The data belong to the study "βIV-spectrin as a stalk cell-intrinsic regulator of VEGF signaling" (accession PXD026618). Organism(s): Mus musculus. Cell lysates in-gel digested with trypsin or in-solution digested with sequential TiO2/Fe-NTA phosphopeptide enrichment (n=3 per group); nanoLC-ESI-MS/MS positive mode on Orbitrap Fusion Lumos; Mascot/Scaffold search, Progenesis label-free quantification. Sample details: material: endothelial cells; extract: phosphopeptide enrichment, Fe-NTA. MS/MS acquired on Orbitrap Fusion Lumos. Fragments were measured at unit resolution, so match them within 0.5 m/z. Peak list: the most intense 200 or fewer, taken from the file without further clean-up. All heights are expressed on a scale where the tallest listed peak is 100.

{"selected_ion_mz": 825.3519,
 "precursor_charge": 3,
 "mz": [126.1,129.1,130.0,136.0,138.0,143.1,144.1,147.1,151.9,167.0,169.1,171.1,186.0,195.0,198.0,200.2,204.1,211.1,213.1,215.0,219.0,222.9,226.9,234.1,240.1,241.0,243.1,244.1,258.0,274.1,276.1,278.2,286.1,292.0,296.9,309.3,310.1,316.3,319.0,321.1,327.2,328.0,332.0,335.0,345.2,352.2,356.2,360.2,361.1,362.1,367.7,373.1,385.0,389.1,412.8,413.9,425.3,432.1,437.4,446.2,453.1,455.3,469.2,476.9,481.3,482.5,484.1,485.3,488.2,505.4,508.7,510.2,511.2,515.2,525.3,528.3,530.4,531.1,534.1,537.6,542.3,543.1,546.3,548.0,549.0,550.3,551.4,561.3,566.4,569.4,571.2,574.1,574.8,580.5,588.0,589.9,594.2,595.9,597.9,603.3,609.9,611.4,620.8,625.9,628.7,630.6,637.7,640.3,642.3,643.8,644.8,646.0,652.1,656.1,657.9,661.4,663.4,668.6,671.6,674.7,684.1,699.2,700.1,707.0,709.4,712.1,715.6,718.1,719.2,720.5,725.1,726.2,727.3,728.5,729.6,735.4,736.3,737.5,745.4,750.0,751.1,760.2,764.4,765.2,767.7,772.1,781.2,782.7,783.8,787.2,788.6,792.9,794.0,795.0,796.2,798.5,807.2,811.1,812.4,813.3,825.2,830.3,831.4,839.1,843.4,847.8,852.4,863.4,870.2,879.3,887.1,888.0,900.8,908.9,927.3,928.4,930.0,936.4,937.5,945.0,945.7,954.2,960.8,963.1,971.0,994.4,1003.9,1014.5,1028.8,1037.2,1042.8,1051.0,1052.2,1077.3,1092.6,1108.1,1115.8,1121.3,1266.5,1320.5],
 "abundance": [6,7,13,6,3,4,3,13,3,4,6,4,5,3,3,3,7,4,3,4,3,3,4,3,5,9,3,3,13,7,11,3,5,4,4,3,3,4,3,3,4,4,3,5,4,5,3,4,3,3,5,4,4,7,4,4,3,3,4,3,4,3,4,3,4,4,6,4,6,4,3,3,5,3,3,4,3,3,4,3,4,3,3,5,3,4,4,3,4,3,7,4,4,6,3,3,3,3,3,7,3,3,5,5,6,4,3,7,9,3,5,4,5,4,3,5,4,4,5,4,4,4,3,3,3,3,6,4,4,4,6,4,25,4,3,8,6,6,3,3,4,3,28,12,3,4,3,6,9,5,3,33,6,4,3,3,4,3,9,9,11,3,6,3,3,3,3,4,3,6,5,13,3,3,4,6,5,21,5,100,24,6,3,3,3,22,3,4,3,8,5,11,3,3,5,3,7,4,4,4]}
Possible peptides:
1) RESVVS(+79.97)GDDRAEEDMDDVLEK [highly likely]
2) RES(+79.97)VVSGDDRAEEDMDDVLEK [less likely]
Positional isomers that this scan does not fully resolve.
Mods: phosphorylation on S6
Calculated monoisotopic mass: 2473.0316 Da
Bonds covered: 4 of 20
Protein: Microtubule-associated protein 1B (Map1b, P14873)
Location: 987-1007
Observed mass: 2473.034 Da
Peak labels (first sequence): 147.1 y1, 276.1 y2, 813.3 b14^2+, 936.4 b16^2+, 130.0 y1-17, 812.4 b8-98, 642.3 b12-98^2+, 764.4 b14-98^2+, 945.0 b17-98^2+, 1051.0 b19-98^2+, 258.0 a2 or y2-18, 792.9 p-98^3+